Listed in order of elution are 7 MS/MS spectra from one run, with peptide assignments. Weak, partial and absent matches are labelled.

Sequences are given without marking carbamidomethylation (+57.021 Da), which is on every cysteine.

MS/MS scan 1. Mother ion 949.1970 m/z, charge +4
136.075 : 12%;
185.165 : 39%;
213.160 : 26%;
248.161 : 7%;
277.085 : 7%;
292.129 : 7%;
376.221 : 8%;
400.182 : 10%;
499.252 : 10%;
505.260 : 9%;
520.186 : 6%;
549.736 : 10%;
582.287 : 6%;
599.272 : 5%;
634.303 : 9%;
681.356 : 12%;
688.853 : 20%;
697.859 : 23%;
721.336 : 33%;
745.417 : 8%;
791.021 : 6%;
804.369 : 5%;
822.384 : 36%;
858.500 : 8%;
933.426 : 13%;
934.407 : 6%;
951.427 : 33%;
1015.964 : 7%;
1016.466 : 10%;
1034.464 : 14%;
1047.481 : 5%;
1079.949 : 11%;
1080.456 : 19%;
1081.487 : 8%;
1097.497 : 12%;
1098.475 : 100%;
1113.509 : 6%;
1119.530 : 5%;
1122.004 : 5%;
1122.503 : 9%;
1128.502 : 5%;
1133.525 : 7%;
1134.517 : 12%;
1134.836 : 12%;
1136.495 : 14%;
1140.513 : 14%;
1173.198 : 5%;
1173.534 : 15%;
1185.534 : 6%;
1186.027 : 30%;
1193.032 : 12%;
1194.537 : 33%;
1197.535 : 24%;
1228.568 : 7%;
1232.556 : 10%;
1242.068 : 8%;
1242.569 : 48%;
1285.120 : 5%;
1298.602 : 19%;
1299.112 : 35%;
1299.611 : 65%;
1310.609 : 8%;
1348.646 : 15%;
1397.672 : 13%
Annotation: 248.161 (y2); 505.260 (y4); 634.303 (y5); 721.336 (y6); 822.384 (y7); 951.427 (y8); 1098.475 (y9); 549.736 (y9++); 1197.535 (y10); 599.272 (y10++); 1310.609 (y11); 1016.466 (y17++); 1097.497 (y28+++); 1194.537 (y30+++); 213.160 (b2); 376.221 (b3); 1122.004 (b19++); 1186.027 (b20++); 791.021 (b20+++); 1242.569 (b21++); 1299.112 (b22++); 1348.646 (b23++); 804.369 (y7-H2O); 933.426 (y8-H2O); 934.407 (y8-NH3); 1034.464 (y9-CH4SO); 1080.456 (y9-H2O); 1133.525 (y10-CH4SO); 185.165 (a2); 277.085 (internal M[Oxidation]E); 292.129 (internal YQ); 136.075 (imm. Y); 1122.503 (b19++ isotope); 1299.611 (b22++ isotope)
Best candidate: VLYQSNATHDEDEFIVQ[Deamidated]HDQILVM[Oxidation]ETSEEQTK - very low, 35%; or VLYQSN[Deamidated]ATHDEDEFIVQHDQILVM[Oxidation]ETSEEQTK - very low, 25%; or VLYQ[Deamidated]SNATHDEDEFIVQHDQILVM[Oxidation]ETSEEQTK - very low, 15%; or VLYQSNATHDEDEFIVQHDQ[Deamidated]ILVM[Oxidation]ETSEEQTK - very low, 5%
These differ only in where the modification sits.
Protein match: SWI/SNF global transcription activator complex subunit SWP82 (SWP82, P43554)
Location: 136-167

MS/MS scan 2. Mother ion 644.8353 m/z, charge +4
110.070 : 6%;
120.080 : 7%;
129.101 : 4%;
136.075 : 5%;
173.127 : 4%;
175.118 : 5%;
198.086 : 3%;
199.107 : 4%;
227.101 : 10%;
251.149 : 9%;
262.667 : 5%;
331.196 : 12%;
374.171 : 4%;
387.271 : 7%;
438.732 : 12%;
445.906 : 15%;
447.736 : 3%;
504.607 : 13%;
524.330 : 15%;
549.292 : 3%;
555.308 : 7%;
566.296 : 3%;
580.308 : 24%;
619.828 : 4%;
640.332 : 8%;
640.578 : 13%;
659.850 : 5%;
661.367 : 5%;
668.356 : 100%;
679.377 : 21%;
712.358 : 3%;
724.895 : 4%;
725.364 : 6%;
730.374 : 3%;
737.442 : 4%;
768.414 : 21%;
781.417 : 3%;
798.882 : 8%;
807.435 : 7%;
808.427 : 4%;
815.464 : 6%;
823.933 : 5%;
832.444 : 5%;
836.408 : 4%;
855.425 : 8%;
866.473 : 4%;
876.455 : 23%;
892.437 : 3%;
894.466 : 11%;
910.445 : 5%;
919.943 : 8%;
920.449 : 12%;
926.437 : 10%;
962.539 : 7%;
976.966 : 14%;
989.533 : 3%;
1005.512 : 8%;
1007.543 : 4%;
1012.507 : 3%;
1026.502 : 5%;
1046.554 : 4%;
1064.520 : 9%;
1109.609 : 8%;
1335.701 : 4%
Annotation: 175.118 (y1); 387.271 (y3); 524.330 (y4); 262.667 (y4++); 737.442 (y6); 866.473 (y7); 504.607 (y12+++); 836.408 (b7); 1064.520 (b9); 798.882 (b13++); 855.425 (b14++); 919.943 (b15++); 976.966 (b16++); 1026.502 (b17++); 962.539 (y8-NH3); 1109.609 (y9-NH3); 555.308 (y9-NH3++); 640.332 (parent-NH3++++); 110.070 (imm. H); 120.080 (imm. F); 640.578 (parent-NH3++++ isotope); 920.449 (b15++ isotope)
Best candidate: NFRDVGFLDNRDFIENVHLVR at M+1 - fairly high, 90%
Share of listed intensity explained: 31%
Backbone bonds with an ion: 9 of 20
Protein match: Transcription factor PDR1 (PDR1, P12383)
Location: 559-579

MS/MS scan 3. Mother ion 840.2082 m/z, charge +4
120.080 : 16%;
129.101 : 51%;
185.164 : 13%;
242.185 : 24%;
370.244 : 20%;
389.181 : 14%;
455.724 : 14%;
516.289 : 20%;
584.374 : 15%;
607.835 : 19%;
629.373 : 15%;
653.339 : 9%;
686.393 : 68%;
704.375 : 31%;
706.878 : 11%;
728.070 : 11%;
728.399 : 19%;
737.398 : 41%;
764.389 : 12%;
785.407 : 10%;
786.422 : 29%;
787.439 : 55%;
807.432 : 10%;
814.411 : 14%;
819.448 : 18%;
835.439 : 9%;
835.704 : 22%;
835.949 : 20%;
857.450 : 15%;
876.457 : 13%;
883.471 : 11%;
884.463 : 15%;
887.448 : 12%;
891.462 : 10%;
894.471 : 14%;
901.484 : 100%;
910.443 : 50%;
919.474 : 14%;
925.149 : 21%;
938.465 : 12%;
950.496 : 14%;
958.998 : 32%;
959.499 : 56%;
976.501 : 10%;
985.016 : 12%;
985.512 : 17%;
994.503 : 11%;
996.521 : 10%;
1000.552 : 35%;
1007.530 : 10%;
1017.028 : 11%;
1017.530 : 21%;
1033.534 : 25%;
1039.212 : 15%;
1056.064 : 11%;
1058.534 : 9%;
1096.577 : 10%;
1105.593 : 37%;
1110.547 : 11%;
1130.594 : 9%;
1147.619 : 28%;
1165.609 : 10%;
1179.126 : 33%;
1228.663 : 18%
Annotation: 516.289 (y4); 629.373 (y5); 686.393 (y6); 787.439 (y7); 901.484 (y8); 1000.552 (y9); 1147.619 (y10); 785.407 (y14++); 925.149 (y24+++); 996.521 (y26+++); 1039.212 (y27+++); 242.185 (b2); 370.244 (b3); 584.374 (b5); 1056.064 (b18++); 704.375 (b18+++); 1105.593 (b19++); 737.398 (b19+++); 1179.126 (b20++); 786.422 (b20+++); 1228.663 (b21++); 819.448 (b21+++); 857.450 (b22+++); 883.471 (y8-H2O); 884.463 (y8-NH3); 1130.594 (y10-NH3); 1096.577 (b19-H2O++); 835.704 (parent-NH3++++); 120.080 (imm. F); 835.949 (parent-NH3++++ isotope)
Best candidate: LKQLTPN[Deamidated]EIKELEHLHDAVFVNTGLQNVR at M+1 - fairly high, 90%
Share of listed intensity explained: 57%
Backbone bonds with an ion: 12 of 28
Protein match: SWI/SNF global transcription activator complex subunit SWP82 (SWP82, P43554)
Location: 458-486

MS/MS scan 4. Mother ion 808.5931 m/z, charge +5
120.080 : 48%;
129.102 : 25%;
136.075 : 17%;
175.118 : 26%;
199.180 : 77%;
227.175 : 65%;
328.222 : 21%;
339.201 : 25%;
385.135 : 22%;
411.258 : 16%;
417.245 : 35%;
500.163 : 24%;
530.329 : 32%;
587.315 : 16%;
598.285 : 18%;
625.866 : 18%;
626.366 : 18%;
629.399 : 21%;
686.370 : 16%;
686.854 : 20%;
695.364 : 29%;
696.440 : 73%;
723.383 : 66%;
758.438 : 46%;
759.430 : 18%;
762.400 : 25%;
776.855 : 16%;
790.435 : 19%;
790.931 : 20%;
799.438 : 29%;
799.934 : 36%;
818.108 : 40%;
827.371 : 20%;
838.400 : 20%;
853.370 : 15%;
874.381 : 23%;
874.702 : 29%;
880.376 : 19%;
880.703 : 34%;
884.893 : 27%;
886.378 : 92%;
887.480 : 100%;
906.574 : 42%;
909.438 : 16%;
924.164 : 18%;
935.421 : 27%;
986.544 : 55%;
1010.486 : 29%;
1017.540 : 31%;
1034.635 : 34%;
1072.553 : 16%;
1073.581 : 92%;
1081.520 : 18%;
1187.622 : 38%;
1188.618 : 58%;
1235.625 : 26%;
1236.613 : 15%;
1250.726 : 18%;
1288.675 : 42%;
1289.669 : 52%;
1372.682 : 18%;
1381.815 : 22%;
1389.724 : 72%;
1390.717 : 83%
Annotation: 762.400 (y7); 909.438 (y8); 1010.486 (y9); 1081.520 (y10); 598.285 (y11++); 776.855 (y14++); 827.371 (y15++); 884.893 (y16++); 935.421 (y17++); 696.440 (b6); 906.574 (b8); 1034.635 (b9); 1381.815 (b12); 129.102 (y1-H2O); 339.201 (b3-NH3); 1250.726 (b11-H2O); 625.866 (b11-H2O++); 626.366 (b11-NH3++); 120.080 (imm. F)
Best candidate: KLNLNLPLQFSLPNGDNSTTTN[Deamidated]TDQNNATM[Oxidation]GEETAKK at M+2 - low, 60%; or KLNLNLPLQFSLPN[Deamidated]GDNSTTTNTDQNNATM[Oxidation]GEETAKK at M+2 - very low, 20%

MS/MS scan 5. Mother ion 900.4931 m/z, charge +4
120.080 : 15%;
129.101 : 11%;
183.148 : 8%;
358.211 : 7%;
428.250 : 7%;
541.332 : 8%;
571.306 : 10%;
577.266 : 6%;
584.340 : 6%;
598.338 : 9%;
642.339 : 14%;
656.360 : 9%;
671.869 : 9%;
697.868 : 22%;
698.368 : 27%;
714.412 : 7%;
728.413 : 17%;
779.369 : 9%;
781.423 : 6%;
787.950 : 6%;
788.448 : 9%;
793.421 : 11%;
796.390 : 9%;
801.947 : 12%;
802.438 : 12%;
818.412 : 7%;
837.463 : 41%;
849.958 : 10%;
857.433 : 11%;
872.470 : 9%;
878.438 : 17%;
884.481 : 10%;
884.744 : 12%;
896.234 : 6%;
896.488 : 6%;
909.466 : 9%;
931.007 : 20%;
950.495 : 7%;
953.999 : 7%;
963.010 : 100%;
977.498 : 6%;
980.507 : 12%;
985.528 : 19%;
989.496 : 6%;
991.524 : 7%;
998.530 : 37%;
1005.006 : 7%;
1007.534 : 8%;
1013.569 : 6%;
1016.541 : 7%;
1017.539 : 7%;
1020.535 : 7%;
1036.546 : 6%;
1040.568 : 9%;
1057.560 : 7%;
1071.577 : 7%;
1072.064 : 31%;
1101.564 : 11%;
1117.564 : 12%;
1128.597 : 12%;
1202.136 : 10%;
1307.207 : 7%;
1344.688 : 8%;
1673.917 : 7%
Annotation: 796.390 (y7); 909.466 (y8); 980.507 (y9); 1117.564 (y10); 1344.688 (y12); 793.421 (y15++); 849.958 (y16++); 963.010 (y18++); 642.339 (y18+++); 998.530 (y19++); 1072.064 (y20++); 1128.597 (y21++); 1202.136 (y22++); 1307.207 (y24++); 1057.560 (y29+++); 428.250 (b4); 541.332 (b5); 656.360 (b6); 857.433 (b8); 985.528 (b9); 598.338 (b11++); 671.869 (b12++); 728.413 (b13++); 801.947 (b14++); 1673.917 (b15); 837.463 (b15++); 129.101 (y1-H2O); 931.007 (y18-CH4SO++); 953.999 (y18-H2O++); 358.211 (internal PIF); 120.080 (imm. F)
Best candidate: IGEKIDSNKPIFLFAPELGAINLHALSM[Oxidation]SLQSK at M+1 - high, 99%
Share of listed intensity explained: 63%
Backbone bonds with an ion: 17 of 32
Protein match: SWI/SNF chromatin-remodeling complex subunit SWI1 (SWI1, P09547)
Location: 685-717

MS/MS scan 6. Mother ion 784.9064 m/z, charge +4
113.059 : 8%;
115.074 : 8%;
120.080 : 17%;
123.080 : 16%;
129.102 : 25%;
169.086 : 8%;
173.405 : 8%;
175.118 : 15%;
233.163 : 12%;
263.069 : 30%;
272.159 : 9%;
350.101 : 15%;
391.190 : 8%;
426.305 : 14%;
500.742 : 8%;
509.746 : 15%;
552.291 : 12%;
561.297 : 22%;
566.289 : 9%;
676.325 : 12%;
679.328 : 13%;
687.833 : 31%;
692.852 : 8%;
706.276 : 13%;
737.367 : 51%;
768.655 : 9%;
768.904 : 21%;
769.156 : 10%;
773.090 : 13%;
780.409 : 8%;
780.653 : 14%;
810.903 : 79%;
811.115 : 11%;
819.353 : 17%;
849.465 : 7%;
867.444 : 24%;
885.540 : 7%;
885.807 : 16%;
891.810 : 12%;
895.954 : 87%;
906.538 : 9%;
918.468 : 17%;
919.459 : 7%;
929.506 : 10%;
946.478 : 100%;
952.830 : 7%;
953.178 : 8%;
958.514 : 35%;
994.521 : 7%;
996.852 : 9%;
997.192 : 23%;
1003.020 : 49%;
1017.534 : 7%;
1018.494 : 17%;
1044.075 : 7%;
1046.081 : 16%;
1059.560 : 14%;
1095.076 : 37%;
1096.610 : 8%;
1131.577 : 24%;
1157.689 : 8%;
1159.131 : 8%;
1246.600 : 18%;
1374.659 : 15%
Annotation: 175.118 (y1); 391.190 (y3); 561.297 (y5); 676.325 (y6); 918.468 (y8); 1017.534 (y9); 1246.600 (y11); 1374.659 (y12); 687.833 (y12++); 737.367 (y13++); 810.903 (y14++); 867.444 (y15++); 895.954 (y16++); 946.478 (y17++); 1059.560 (y19++); 1095.076 (y20++); 1159.131 (y21++); 773.090 (y21+++); 891.810 (y24+++); 929.506 (y25+++); 958.514 (y26+++); 996.852 (y27+++); 263.069 (b2); 350.101 (b3); 706.276 (b6); 819.353 (b7); 1018.494 (b9); 509.746 (b9++); 1131.577 (b10); 566.289 (b10++); 1003.020 (b18++); 500.742 (b9-H2O++); 768.655 (parent-CH4SO++++); 272.159 (internal LTG); 426.305 (internal IKAL); 120.080 (imm. F); 768.904 (parent-CH4SO++++ isotope); 769.156 (parent-CH4SO++++ 2nd isotope); 997.192 (y27+++ isotope)
Best candidate: M[Oxidation]DSLQDIKALLTGLFVQDNVNKDAVTDR at M+1 - high, 99%
Share of listed intensity explained: 78%
Backbone bonds with an ion: 23 of 27
Protein match: Regulatory protein GAL4 (GAL4, P04386)
Location: 83-110

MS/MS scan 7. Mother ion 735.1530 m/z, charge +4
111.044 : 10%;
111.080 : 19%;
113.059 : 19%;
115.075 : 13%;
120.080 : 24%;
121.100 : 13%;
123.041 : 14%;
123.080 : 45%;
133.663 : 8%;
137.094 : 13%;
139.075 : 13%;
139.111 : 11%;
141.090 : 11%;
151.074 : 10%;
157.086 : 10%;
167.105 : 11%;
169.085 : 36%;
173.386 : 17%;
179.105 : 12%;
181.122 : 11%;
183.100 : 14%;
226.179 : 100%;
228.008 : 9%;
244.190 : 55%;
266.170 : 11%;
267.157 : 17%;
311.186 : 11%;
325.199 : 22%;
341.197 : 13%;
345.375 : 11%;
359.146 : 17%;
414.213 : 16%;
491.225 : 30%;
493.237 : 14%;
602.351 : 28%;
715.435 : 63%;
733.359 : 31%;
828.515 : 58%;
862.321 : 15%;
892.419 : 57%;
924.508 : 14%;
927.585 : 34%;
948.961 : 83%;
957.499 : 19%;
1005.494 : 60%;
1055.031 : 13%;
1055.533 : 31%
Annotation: 602.351 (y5); 715.435 (y6); 828.515 (y7); 927.585 (y8); 414.213 (b3); 892.419 (b15++); 948.961 (b16++); 1005.494 (b17++); 1055.031 (b18++); 120.080 (imm. F); 1055.533 (b18++ isotope)
Best candidate: HYLFNTFTFTAHM[Oxidation]GVLLVLLQDVIK at M+1 - fairly high, 90%
Share of listed intensity explained: 40%
Backbone bonds with an ion: 7 of 24
Protein match: SWI/SNF global transcription activator complex subunit SWP82 (SWP82, P43554)
Location: 111-135

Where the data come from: Sample: Saccharomyces cerevisiae. The study examines how the AT-hook in the catalytic subunit Snf2 regulates yeast SWI/SNF chromatin remodeling activity. Here, purified yeast SWI/SNF bound to nucleosomes was chemically crosslinked and analysed by crosslinking mass spectrometry to map contacts of the AT-hook with the SnAC and ATPase domains and with histones. Recorded for this sample: material: purified SWI/SNF complex bound to nucleosomes; treatment: BS3 crosslinking; dose: 115 uM BS3; time: 2 h crosslinking. Proteins were subjected to digestion with trypsin. Instrument = LTQ Orbitrap Elite; fragmentation = HCD.